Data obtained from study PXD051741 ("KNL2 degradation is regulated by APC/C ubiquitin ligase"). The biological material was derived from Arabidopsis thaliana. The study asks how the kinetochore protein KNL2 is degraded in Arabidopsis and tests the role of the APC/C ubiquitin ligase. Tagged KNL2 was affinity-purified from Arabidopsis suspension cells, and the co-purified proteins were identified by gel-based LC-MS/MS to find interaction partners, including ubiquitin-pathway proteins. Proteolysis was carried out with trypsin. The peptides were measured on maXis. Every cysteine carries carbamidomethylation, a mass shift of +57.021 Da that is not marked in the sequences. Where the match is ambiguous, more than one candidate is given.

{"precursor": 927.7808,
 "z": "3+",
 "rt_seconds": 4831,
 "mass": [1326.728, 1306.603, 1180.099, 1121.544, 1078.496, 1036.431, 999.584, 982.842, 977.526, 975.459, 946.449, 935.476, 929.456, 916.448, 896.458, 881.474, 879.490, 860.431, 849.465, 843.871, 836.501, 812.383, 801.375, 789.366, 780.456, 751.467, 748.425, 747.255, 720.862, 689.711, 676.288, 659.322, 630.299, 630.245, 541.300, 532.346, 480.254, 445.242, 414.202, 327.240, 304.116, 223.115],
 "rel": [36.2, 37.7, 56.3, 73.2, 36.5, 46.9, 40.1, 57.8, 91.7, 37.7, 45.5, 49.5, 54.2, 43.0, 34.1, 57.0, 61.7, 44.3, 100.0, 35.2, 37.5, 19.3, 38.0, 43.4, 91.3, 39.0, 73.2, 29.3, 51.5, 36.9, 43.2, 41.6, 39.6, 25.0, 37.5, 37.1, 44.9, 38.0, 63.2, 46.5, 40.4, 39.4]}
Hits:
  DGQIFDLWENVDADSVQTPLEVYK (confidence 0.90)
Mods: none
Molecular formula: C125H185N29O43
Monoisotopic mass: 2780.3181 Da
Intensity explained: 23%
Bonds covered: 7 of 23
Precursor neutral mass: 2780.321 Da
Stretches of unproven order: D1-I4, F5-D6, E9-V16, P19-K24
Marked peaks:
m/z 414.202: b4
m/z 676.288: b6
m/z 748.425: y6
m/z 789.366: b7
m/z 849.465: y7
m/z 975.459: b8
m/z 977.526: y8